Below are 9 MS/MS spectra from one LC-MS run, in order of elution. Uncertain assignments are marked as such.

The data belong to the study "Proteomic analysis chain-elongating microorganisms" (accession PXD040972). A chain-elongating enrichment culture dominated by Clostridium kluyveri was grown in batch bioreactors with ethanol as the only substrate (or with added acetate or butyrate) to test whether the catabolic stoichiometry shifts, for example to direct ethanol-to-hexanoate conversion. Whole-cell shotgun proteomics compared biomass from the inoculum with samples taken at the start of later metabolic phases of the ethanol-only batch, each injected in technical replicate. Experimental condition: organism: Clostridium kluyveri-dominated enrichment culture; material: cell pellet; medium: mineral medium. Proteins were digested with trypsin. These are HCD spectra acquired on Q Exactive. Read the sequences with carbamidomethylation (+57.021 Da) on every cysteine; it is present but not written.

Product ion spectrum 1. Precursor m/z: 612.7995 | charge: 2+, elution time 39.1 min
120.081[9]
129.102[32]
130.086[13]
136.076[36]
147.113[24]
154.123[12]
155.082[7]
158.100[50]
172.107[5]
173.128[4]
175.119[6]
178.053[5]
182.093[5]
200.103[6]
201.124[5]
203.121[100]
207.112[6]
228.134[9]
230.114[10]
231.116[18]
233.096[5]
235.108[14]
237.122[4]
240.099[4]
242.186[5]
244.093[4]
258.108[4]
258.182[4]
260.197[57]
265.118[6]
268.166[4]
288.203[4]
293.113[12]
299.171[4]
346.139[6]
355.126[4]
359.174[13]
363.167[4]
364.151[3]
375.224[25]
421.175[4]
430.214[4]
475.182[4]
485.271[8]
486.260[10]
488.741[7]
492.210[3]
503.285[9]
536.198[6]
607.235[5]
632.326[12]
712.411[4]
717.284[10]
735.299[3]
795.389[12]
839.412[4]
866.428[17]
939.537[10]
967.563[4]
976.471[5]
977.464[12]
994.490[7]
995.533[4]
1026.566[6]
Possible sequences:
- MVQAYEQN[Deamidated]LK (secure)
Elemental formula: C53H85N13O18S; Monoisotopic mass: 1223.5856 Da
Ions assigned: y1-H2O 129.102, y1-NH3 130.086, immonium Y 136.076, y1 147.113, QA-CO internal 172.107, QA internal 200.103, a2 203.121, AY-CO internal 207.112, VQ internal 228.134, EQ-CO internal 230.114, b2 231.116, AY internal 235.108, EQ-H2O internal 240.099, y2-H2O 242.186, QN[Deamidated] internal 244.093, EQ internal 258.108, y2 260.197, YE-CO internal 265.118, YE internal 293.113, VQA internal 299.171, AYE-H2O internal 346.139, b3 359.174, QAY internal 363.167, AYE internal 364.151, y3 375.224, YEQ internal 421.175, b4 430.214, y4-H2O 485.271, y4-NH3 486.260, y8-H2O 2+ 488.741, QAYE internal 492.210, y4 503.285, YEQN[Deamidated] internal 536.198, y5 632.326, y6 795.389, y7 866.428, y8-H2O 976.471, y8-NH3 977.464, y8 994.490

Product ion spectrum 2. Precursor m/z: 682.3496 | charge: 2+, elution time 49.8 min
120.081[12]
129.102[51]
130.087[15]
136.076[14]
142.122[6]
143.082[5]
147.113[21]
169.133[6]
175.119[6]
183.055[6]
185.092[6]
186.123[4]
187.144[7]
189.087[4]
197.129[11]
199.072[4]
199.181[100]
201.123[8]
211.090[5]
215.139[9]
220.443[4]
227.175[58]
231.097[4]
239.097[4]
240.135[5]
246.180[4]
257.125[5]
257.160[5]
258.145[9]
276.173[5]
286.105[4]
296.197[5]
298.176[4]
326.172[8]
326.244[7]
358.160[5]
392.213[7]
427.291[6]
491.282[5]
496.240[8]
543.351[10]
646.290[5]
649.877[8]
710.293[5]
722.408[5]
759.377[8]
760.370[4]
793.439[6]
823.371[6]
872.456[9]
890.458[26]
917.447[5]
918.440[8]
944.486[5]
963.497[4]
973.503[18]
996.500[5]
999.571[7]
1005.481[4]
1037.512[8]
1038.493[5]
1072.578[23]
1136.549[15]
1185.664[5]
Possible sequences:
- LIMDPSNTVGSTK selected as M+1 (secure)
Elemental formula: C57H99N15O21S; Monoisotopic mass: 1361.6861 Da
Ions assigned: y1-H2O 129.102, y1-NH3 130.087, y1 147.113, a2 199.181, b2 227.175, TVG-H2O internal 240.135, TVG internal 258.145, y4 392.213, y5 491.282, y9 890.458, y10 1005.481

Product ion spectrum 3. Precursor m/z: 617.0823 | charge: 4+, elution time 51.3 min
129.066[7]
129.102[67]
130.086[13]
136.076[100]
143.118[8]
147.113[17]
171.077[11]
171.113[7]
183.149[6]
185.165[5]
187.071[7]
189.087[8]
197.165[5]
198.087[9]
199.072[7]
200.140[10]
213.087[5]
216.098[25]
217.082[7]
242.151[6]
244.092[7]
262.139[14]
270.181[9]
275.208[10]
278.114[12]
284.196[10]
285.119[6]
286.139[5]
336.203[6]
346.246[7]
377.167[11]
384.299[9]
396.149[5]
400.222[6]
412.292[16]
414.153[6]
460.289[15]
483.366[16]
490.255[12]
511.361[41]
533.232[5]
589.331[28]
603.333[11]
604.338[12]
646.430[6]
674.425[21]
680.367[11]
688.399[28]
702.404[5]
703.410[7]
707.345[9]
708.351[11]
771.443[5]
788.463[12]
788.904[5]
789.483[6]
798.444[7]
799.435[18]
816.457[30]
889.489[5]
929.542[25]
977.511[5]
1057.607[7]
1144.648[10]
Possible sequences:
- KLGIVYNTSETNSQIQVENAKK selected as M+1 (secure)
Elemental formula: C106H178N30O37; Monoisotopic mass: 2463.2969 Da
Ions assigned: y1-H2O 129.102, y1-NH3 130.086, immonium Y 136.076, LG-CO internal 143.118, y1 147.113, TS-H2O internal 171.077, LG internal 171.113, TS internal 189.087, NT-H2O internal 198.087, SE-H2O internal 199.072, AK internal 200.140, NT internal 216.098, SE internal 217.082, QI internal 242.151, EN internal 244.092, GIV internal 270.181, y2 275.208, YN internal 278.114, LGI internal 284.196, y3 346.246, a4 384.299, y7-NH3 2+ 400.222, b4 412.292, y4 460.289, a5 483.366, b5 511.361, y5 589.331, a6 646.430, b6 674.425, y12 2+ 680.367, y6 688.399, b7-NH3 771.443, b7 788.463, y7-H2O 798.444, y7-NH3 799.435, y7 816.457, y8 929.542, y9 1057.607

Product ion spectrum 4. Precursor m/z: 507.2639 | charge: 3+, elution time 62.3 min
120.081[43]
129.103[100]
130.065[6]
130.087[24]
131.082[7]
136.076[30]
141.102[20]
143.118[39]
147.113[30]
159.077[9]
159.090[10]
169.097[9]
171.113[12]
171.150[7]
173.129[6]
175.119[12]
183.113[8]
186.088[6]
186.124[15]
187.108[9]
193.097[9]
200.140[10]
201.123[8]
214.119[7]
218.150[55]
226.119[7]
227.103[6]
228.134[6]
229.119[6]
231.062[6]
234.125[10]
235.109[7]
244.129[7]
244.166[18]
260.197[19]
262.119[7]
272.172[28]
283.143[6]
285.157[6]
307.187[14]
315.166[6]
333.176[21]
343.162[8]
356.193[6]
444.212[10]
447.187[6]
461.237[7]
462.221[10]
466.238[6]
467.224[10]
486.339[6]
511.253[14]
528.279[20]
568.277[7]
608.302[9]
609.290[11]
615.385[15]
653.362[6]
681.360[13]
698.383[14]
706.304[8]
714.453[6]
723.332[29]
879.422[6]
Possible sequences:
- GKLDNLGVNFEN[Deamidated]AK (secure)
Elemental formula: C66H106N18O23; Monoisotopic mass: 1518.7678 Da
Ions assigned: immonium F 120.081, y1-H2O 129.103, y1-NH3 130.087, b3-H2O 2+ 141.102, LG-CO internal 143.118, y1 147.113, b2-NH3 169.097, LG internal 171.113, b2 186.124, y2-H2O 200.140, y2-NH3 201.123, VN internal 214.119, y2 218.150, NL internal 228.134, LD internal 229.119, NF-CO internal 234.125, NF internal 262.119, NLG internal 285.157, y3-H2O 315.166, y3 333.176, LDN internal 343.162, y4-H2O 444.212, y4 462.221, b5-NH3 511.253, b5 528.279, y5 609.290, b7-NH3 681.360, b7 698.383, y6-NH3 706.304, y6 723.332, y8 879.422

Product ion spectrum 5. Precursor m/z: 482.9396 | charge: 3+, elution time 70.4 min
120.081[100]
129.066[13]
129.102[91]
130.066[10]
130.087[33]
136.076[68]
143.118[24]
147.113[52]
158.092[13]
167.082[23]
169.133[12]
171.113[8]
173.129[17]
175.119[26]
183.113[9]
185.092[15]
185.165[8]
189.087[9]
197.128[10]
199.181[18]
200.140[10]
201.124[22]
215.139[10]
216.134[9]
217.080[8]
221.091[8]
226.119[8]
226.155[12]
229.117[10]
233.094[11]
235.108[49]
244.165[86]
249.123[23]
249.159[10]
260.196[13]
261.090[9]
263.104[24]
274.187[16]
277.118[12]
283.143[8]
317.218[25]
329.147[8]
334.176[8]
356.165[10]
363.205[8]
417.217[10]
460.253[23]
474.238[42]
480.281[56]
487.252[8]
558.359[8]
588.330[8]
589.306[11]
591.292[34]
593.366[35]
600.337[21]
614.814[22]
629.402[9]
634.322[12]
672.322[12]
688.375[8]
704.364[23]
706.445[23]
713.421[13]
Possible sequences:
- SKFGVDVILQDPK selected as M+1 (secure)
Elemental formula: C66H108N16O20; Monoisotopic mass: 1444.7926 Da
Ions assigned: immonium F 120.081, y1-H2O 129.102, y1-NH3 130.087, y1 147.113, b2 216.134, y2-H2O 226.155, y2 244.165, b3 363.205, b9 2+ 480.281, y4 487.252, y5 600.337, b6 634.322, y6 713.421

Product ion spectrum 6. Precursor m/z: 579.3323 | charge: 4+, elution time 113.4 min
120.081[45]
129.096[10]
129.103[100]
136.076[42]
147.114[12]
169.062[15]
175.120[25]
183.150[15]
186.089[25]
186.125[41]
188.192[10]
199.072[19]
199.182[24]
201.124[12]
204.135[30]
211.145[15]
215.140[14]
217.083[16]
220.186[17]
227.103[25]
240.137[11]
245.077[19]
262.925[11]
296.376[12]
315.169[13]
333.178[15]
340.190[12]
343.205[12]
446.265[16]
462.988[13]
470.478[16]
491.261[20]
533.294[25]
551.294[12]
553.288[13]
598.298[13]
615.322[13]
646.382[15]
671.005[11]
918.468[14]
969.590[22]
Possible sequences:
- EDVLEKYPEIKPILLSLEGK selected as M+1 (probable)
Elemental formula: C107H177N23O33; Monoisotopic mass: 2312.2879 Da
Ions assigned: y1-H2O 129.103, immonium Y 136.076, y1 147.114, y2-H2O 186.125, y2 204.135, a2 217.083, b2 245.077, y3-H2O 315.169, y3 333.178, PEI internal 340.190, y4 446.265, y5 533.294, y6 646.382, y9 969.590

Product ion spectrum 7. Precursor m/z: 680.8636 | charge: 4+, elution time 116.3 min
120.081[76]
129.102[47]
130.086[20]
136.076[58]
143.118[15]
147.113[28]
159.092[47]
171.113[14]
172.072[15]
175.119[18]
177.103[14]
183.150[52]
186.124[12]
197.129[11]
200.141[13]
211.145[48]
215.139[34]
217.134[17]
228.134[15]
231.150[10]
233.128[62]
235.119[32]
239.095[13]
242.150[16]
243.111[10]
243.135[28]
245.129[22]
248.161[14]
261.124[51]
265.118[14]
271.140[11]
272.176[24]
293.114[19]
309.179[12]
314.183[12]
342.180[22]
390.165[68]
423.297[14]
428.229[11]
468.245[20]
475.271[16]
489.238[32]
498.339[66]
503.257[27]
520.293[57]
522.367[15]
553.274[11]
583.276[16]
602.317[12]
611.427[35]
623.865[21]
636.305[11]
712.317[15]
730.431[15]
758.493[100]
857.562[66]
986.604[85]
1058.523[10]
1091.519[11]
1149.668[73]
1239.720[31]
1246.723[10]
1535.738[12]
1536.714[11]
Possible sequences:
- KFPFPIAGNVIPHIDTFLEN[Deamidated]GYTK selected as M+1 (probable)
Elemental formula: C130H191N29O35; Monoisotopic mass: 2718.4057 Da
Ions assigned: immonium F 120.081, y1-H2O 129.102, y1-NH3 130.086, immonium Y 136.076, y1 147.113, IAG internal 242.150, AGN internal 243.111, y2 248.161, GNV internal 271.140, b5 2+ 309.179, PFP internal 342.180, y4 468.245, b4 520.293, y5 583.276, y6 712.317, b6 730.431, y13 1535.738

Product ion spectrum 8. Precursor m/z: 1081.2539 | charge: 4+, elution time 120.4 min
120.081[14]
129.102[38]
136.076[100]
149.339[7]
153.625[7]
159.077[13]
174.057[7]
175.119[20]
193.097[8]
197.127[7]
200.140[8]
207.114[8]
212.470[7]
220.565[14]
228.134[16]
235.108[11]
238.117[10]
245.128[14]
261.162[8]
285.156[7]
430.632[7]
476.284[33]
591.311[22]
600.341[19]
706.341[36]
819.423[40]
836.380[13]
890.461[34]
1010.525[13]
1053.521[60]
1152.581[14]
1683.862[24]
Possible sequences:
- DAYGNNIEEDTYESFELTEDSSKPFVTSVYALDDSTIR selected as M+1 (uncertain)
- DAYGN[Deamidated]NIEEDTYESFELTEDSSKPFVTSVYALDDSTIR (outside chance)
- DAYGNN[Deamidated]IEEDTYESFELTEDSSKPFVTSVYALDDSTIR (outside chance)
The extra dalton could be deamidation or an isotope peak.
Ions assigned, assuming the first: immonium F 120.081, immonium Y 136.076, a2 159.077, y1 175.119, NI-CO internal 200.140, AY-CO internal 207.114, NI internal 228.134, AY internal 235.108, PF internal 245.128, y4 476.284, y5 591.311, y6 706.341, y7 819.423, y8 890.461, y9 1053.521, y10 1152.581, y15 1683.862

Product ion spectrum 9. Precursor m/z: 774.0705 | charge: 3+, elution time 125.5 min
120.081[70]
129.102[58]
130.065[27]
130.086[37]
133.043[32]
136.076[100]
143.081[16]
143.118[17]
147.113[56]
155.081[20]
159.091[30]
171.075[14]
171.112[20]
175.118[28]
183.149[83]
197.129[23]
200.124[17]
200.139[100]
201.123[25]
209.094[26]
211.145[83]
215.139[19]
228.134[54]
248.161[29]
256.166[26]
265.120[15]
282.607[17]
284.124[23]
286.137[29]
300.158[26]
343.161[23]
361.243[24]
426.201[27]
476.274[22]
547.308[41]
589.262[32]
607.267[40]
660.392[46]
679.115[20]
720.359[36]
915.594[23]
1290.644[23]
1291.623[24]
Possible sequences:
- NLDTYIPIVGDCANIIADLTK selected as M+1 (secure)
Elemental formula: C102H167N25O34S; Monoisotopic mass: 2318.1828 Da
Ions assigned: y1-H2O 129.102, y1-NH3 130.086, immonium C(cam) 133.043, immonium Y 136.076, y1 147.113, IP-CO internal 183.149, LT-H2O internal 197.129, a2 200.139, IP internal 211.145, LT internal 215.139, b2 228.134, y2 248.161, TY internal 265.120, IAD internal 300.158, b3 343.161, y3 361.243, b4-H2O 426.201, y4 476.274, y5 547.308, b5-H2O 589.262, b5 607.267, y6 660.392, b6 720.359, y12 1290.644